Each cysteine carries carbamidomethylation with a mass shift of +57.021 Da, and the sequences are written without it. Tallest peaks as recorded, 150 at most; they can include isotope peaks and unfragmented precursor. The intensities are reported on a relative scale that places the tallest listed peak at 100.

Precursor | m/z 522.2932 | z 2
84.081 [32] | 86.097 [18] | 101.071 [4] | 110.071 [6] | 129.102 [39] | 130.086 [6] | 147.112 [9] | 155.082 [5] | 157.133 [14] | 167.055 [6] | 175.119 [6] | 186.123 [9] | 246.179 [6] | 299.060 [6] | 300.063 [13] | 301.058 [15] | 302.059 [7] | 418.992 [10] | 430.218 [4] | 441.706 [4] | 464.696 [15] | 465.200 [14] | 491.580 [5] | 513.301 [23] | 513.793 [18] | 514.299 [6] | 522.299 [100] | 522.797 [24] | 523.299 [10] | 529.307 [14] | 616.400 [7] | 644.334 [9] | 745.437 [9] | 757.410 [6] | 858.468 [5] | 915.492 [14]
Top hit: KGTIDSPIGR
Posterior probability: 90%
Close rivals: nothing close
Molecular formula: C44H78N14O15
Share of listed intensity explained: 23%
Bond coverage: 6 of 9
Taxon: Bacillus atrophaeus
Observed mass: 1042.572 Da
Stretches of unproven order: S6-G9
Assigned peaks:
- 175.119: y1
- 529.307: y5
- 644.334: y6
- 757.410: y7
- 858.468: y8
- 915.492: y9
- 186.123: b2
- 84.081: Imm-K-NH3
- 86.097: Imm-L/I

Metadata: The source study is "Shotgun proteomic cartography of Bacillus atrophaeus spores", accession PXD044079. Material from Bacillus atrophaeus ATCC 9372 was analysed. Peptides were produced with trypsin as the protease. Instrument of acquisition: Q Exactive HF.